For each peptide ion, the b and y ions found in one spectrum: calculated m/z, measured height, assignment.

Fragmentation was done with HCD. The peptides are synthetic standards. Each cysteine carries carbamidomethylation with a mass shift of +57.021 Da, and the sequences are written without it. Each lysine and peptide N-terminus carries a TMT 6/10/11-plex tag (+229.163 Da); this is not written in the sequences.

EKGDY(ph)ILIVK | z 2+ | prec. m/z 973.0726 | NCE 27
359.21	110	b1
376.28	999	y1
475.34	589	y2
588.43	180	y3
622.82	80	b6^2
679.36	90	b7^2
701.51	80	y4
716.47	230	b2
735.90	190	b8^2
785.44	130	b9^2
793.97	490	y9^2
888.52	300	b4
1057.63	260	y6
1229.67	200	y8
1357.72	110	b7
1470.80	330	b8
1569.87	360	b9
1586.93	120	y9

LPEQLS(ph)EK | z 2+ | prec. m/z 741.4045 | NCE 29
343.25	999	b1
376.28	180	y1
440.31	20	b2
505.32	170	y2
569.35	90	b3
570.28	60	y7^2
672.32	30	y3
697.41	70	b4
810.49	50	b5
1139.55	100	y7

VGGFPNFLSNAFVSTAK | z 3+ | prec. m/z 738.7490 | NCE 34
329.24	80	b1
376.28	466	y1
447.31	360	y2
548.36	400	y3
590.35	480	b4
635.39	999	y4
734.46	573	y5
801.45	453	b6
881.53	280	y6
948.51	413	b7
952.57	107	y7
1061.60	226	b8
1148.63	93	b9
1262.67	67	b10